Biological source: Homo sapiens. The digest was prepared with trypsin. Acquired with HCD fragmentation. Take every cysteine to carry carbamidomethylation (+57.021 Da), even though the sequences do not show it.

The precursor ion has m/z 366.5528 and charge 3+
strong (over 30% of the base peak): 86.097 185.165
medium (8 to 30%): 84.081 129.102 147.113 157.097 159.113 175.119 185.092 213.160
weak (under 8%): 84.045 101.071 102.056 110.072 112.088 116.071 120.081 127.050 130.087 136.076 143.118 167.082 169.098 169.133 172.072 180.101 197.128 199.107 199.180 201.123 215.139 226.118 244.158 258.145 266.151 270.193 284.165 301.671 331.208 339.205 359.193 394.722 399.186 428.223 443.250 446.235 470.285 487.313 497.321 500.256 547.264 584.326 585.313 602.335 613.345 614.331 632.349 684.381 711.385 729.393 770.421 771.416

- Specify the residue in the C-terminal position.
  R (arginine).

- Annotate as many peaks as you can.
  - immonium L/I, 86.097
- immonium R-NH3, 112.088
- GV-CO internal, 129.102
- GV internal, 157.097
- PS-H2O internal, 167.082
- VP-CO internal, 169.133
- y1, 175.119
- PS internal, 185.092
- a2, 185.165
- VP internal, 197.128
- b2, 213.160
- y4²⁺, 244.158
- y5²⁺, 301.671
- y7²⁺, 394.722
- PSVN(+0.98) internal, 399.186
- N(+0.98)GVR internal, 428.223
- y8²⁺, 443.250
- y4-NH3, 470.285
- y4, 487.313
- y5-NH3, 585.313
- y5, 602.335
- y6-NH3, 684.381
- y7-H2O, 770.421
- y7-NH3, 771.416

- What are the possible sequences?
  - LVPSVN(+0.98)GVRR | confident

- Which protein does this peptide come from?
  C-1-tetrahydrofolate synthase, cytoplasmic (MTHFD1, P11586), residues 479 to 488.

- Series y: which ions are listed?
  y1, y4, y5, y7 and y8.